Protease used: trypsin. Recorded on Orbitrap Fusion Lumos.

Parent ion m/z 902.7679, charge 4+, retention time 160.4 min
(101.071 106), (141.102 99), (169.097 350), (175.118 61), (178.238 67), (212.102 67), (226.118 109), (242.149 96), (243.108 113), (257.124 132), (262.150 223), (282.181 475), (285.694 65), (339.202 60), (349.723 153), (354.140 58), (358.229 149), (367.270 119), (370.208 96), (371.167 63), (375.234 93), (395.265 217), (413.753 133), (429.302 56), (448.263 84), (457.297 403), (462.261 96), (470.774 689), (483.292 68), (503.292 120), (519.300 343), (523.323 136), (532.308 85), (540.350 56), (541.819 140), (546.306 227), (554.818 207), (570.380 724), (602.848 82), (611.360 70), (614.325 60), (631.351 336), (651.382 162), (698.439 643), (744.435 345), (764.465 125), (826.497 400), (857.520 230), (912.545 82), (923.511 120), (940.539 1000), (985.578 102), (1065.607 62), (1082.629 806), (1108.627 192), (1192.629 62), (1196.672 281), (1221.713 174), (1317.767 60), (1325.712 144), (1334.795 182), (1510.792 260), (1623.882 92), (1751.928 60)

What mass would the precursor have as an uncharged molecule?
That works out to 3607.042 Da: (m/z − 1.00728) × 4.

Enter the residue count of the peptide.
30 residues long.

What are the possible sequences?
1) [TMT6plex]-QVIQQNPALLPALLQQLGQENPQLLQQISR, 99%

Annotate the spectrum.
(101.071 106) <Q immonium>, (141.102 99) <int. PA-CO>, (169.097 350) <int. PA>, (175.118 61) <y(1)>, (178.238 67) <none>, (212.102 67) <int. NP>, (226.118 109) <int. PQ>, (242.149 96) <int. IQ>, (243.108 113) <int. QN>, (257.124 132) <int. QQ>, (262.150 223) <y(2)>, (282.181 475) <int. PAL>, (285.694 65) <none>, (339.202 60) <int. PQL>, (349.723 153) <none>, (354.140 58) <none>, (358.229 149) <b(1)>, (367.270 119) <none>, (370.208 96) <int. IQQ>, (371.167 63) <int. QQN>, (375.234 93) <y(3)>, (395.265 217) <int. PALL>, (413.753 133) <none>, (429.302 56) <a(2)>, (448.263 84) <none>, (457.297 403) <b(2)>, (462.261 96) <none>, (470.774 689) <none>, (483.292 68) <int. LLQQ>, (503.292 120) <y(4)>, (519.300 343) <none>, (523.323 136) <int. PALLQ>, (532.308 85) <none>, (540.350 56) <none>, (541.819 140) <y(9)(2+)>, (546.306 227) <none>, (554.818 207) <none>, (570.380 724) <b(3)>, (602.848 82) <none>, (611.360 70) <none>, (614.325 60) <y(5)-NH3>, (631.351 336) <y(5)>, (651.382 162) <int. PALLQQ>, (698.439 643) <b(4)>, (744.435 345) <y(6)>, (764.465 125) <none>, (826.497 400) <b(5)>, (857.520 230) <y(7)>, (912.545 82) <a(6)>, (923.511 120) <b(6)-NH3>, (940.539 1000) <b(6)>, (985.578 102) <y(8)>, (1065.607 62) <y(9)-NH3>, (1082.629 806) <y(9)>, (1108.627 192) <b(8)>, (1192.629 62) <none>, (1196.672 281) <y(10)>, (1221.713 174) <b(9)>, (1317.767 60) <b(10)-NH3>, (1325.712 144) <y(11)>, (1334.795 182) <b(10)>, (1510.792 260) <y(13)>, (1623.882 92) <y(14)>, (1751.928 60) <y(15)>

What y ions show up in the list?
y1, y2, y3, y4, y5, y6, y7, y8, y9, y10, y11, y13, y14 and y15.